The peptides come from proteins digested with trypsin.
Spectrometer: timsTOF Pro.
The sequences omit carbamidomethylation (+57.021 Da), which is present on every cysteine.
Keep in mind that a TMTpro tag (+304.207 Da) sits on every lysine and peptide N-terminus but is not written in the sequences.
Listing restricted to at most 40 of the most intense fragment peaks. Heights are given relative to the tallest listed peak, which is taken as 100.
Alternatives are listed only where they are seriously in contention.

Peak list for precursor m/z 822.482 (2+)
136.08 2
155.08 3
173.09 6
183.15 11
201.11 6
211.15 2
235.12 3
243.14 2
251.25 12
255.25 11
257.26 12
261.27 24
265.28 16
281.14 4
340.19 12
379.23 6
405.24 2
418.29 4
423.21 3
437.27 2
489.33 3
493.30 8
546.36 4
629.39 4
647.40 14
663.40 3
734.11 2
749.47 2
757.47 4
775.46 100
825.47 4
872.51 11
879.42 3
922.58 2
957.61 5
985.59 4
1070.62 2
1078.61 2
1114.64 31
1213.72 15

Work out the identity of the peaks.
b5 775.46 | b8 1114.64 | b4 647.40 | b6 872.51 | a7 957.61 | b1 418.29 | b3 546.36 | b7 985.59 | b4-H2O 629.39 | b2 489.33

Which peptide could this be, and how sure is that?
LAGTQPLEVLEAV
Match probability: 99%

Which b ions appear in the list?
b1, b2, b3, b4, b5, b6, b7 and b8.

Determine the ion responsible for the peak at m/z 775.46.
m/z 775.46, ion b5, the first 5 residues (LAGTQ), charge 1+.

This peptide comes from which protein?
Ubiquitin-like modifier-activating enzyme 1 (Uba1, G3IBG3), residues 679 to 691.

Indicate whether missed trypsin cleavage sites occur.
No missed cleavages.